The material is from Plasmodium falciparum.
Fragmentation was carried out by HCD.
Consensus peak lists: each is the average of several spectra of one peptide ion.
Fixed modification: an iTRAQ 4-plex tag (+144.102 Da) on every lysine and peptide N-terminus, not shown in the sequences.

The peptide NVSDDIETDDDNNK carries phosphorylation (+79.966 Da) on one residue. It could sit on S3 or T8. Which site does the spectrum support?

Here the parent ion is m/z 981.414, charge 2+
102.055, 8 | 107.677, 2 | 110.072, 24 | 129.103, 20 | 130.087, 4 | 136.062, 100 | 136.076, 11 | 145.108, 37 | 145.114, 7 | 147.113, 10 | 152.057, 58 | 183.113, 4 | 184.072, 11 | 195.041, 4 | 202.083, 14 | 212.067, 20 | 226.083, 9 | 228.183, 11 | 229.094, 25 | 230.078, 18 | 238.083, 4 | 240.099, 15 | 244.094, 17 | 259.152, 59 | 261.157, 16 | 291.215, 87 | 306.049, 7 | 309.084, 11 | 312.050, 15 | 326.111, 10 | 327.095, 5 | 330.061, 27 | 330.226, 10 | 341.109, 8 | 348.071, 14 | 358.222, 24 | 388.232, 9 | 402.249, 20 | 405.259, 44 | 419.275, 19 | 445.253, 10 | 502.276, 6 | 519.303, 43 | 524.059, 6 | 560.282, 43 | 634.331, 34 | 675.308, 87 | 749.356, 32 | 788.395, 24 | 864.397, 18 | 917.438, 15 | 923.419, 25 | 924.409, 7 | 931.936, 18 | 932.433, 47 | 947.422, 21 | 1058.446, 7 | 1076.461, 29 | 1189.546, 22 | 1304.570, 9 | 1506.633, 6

T8 accounts for b4 at 560.282, b5 at 675.308 and b6 at 788.395, which S3 cannot do. The modification sits at T8, so the peptide is NVSDDIET[+79.9663]DDDNNK.

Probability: 0.99
Fragment ions: 102.055 = imm. E, 145.108 = cleaved tag, 202.083 = internal DN-CO, 229.094 = internal NN, 230.078 = internal DN, 259.152 = b1, 291.215 = y1, 330.226 = a2, 358.222 = b2, 388.232 = y2-NH3, 405.259 = y2, 445.253 = b3, 502.276 = y3-NH3, 519.303 = y3, 560.282 = b4, 634.331 = y4, 675.308 = b5, 749.356 = y5, 788.395 = b6, 917.438 = b7, 932.433 = precursor-H3PO4²⁺, 947.422 = y7-H3PO4, 1076.461 = y8-H3PO4, 1189.546 = y9-H3PO4, 1304.570 = y10-H3PO4, 1506.633 = y12-H3PO4